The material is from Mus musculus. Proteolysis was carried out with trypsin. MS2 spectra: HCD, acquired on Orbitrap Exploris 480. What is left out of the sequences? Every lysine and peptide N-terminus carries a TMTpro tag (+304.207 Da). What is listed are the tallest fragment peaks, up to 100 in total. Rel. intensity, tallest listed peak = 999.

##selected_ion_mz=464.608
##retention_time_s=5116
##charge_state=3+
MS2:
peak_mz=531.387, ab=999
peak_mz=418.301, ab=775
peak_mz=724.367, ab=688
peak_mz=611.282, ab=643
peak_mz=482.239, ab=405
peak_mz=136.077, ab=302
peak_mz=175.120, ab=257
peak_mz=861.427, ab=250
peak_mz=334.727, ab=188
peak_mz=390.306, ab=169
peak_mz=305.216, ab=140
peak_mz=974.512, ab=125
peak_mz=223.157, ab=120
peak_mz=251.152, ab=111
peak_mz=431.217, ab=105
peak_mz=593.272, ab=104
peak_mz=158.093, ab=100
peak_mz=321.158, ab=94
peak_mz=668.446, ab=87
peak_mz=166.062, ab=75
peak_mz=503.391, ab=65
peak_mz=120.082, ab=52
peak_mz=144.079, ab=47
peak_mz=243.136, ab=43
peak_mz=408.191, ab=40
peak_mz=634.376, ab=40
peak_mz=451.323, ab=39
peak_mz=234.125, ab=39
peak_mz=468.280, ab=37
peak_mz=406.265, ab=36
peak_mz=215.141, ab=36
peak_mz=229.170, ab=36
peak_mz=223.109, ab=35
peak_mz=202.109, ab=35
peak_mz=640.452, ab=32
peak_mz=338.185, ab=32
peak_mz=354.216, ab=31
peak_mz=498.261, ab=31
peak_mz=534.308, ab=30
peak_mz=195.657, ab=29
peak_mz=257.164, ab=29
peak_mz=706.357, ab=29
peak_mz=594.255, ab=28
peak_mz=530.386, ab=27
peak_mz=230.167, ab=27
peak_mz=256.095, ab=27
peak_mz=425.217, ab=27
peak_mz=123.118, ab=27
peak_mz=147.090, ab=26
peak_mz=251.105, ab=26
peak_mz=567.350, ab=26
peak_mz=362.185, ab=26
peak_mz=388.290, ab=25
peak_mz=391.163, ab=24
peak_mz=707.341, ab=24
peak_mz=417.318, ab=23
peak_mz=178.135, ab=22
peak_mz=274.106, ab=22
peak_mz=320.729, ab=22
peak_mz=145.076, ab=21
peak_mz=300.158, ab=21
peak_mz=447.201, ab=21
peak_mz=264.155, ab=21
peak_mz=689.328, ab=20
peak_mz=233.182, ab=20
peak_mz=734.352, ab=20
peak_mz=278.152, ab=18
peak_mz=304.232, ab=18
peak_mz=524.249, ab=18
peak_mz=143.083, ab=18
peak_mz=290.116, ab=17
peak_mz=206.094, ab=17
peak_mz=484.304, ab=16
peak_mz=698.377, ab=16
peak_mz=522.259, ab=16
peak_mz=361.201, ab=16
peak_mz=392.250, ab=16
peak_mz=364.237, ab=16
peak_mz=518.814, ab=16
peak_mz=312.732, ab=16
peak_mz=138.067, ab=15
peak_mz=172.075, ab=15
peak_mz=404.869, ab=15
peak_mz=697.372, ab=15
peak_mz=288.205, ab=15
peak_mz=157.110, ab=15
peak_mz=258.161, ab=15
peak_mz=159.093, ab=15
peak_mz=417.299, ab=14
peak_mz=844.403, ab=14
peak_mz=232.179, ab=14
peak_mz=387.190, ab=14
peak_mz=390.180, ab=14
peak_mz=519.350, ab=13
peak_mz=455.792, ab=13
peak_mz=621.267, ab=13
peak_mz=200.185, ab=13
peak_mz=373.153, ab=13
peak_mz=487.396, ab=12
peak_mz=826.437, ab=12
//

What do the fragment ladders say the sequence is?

The precursor m/z of 464.608 at charge 3+ translates to a neutral mass of 1390.802 Da.

We read the y series from the C-terminus, starting from water plus a proton (19.018):
y1 175.120: +156.102 = R
y2 338.185: +163.065 = Y
y3 425.217: +87.032 = S
y4 482.239: +57.022 = G
y5 611.282: +129.043 = E
y6 724.367: +113.085 = L/I
y7 861.427: +137.060 = H
y8 974.512: +113.085 = L/I
Going from the last y ion to the whole peptide (MH+): 417.30 = L/I with the terminal +304.21

Series: b; read from: N-terminus; start: a proton (1.007):
b1 418.301: +417.294 = L/I with the terminal +304.21
b2 531.387: +113.086 = L/I
b3 668.446: +137.059 = H

We match the spectrum to IIHLEGSYR, calculated mass 1390.789 Da. These steps cannot tell L from I.

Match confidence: almost certain, 99%
Labelled peaks: 175.120 y1; 338.185 y2; 425.217 y3; 482.239 y4; 611.282 y5; 724.367 y6; 861.427 y7; 431.217 y7^2; 974.512 y8; 418.301 b1; 531.387 b2; 668.446 b3; 334.727 b3^2; 455.792 b5^2; 484.304 b6^2; 157.110 y1-H2O; 158.093 y1-NH3; 321.158 y2-NH3; 408.191 y3-NH3; 593.272 y5-H2O; 594.255 y5-NH3; 706.357 y6-H2O; 707.341 y6-NH3; 844.403 y7-NH3; 518.814 b7-H2O^2; 390.306 a1; 503.391 a2; 640.452 a3; 215.141 internal LE-CO; 223.109 internal SY-CO; 223.157 internal IH-CO; 243.136 internal LE; 251.105 internal SY; 251.152 internal IH; 256.095 internal EGS-H2O; 274.106 internal EGS; 300.158 internal LEG; 364.237 internal IHL; 387.190 internal LEGS; 136.077 imm. Y; 305.216 intact tag